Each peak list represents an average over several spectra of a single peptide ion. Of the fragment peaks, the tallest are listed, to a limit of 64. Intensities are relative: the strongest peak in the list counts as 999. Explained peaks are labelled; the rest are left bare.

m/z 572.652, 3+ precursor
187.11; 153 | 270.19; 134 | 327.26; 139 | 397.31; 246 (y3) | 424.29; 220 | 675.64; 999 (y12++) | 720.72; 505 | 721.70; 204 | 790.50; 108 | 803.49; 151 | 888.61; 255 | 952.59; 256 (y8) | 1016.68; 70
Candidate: VIPGPGDKPM[+15.9949]IVVSYK, 0.60

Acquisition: Species of origin: Zea mays. Spectra were acquired by HCD fragmentation. Low-resolution MS/MS; allow 0.5 m/z on fragment masses.